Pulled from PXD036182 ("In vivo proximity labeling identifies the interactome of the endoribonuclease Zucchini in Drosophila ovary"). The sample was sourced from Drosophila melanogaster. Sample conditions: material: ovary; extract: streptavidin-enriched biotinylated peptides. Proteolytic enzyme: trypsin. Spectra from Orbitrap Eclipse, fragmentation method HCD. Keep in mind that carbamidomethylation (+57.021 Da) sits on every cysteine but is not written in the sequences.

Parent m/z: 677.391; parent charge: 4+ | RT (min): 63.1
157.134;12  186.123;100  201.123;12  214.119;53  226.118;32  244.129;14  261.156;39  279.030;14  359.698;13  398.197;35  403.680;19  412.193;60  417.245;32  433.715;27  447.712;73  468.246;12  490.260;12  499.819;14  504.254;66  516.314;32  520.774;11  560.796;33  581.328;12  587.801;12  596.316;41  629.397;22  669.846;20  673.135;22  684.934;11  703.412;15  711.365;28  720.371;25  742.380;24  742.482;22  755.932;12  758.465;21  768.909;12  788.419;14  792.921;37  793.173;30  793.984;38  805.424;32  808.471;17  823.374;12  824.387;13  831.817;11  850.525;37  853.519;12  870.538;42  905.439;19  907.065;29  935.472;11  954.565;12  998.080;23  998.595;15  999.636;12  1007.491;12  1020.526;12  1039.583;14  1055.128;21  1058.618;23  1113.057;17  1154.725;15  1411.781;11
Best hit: NGQTREHALLAFTLGVKQLIVGVNK (prob. 99%)
Calculated monoisotopic mass: 2705.5341 Da
Residues the ladder does not order: N1-H7, G22-V23, N24-K25
Peaks accounted for: {"internal VN-28": 186.123, "internal VN": 214.119, "y2-17": 244.129, "y2": 261.156, "b7-17^2": 403.680, "b7^2": 412.193, "y4": 417.245, "b8^2": 447.712, "y9^2": 499.819, "b9^2": 504.254, "y5": 516.314, "b10^2": 560.796, "b11-17^2": 587.801, "b11^2": 596.316, "y6": 629.397, "b12^2": 669.846, "p-17^4": 673.135, "y13^2": 684.934, "b13-18^2": 711.365, "b13^2": 720.371, "y7": 742.482, "y14^2": 758.465, "y15^2": 793.984, "b15^2": 805.424, "b7": 823.374, "y16^2": 850.525, "y8-17": 853.519, "y8": 870.538, "y17^2": 907.065, "b9": 1007.491, "b19^2": 1039.583, "y11": 1154.725}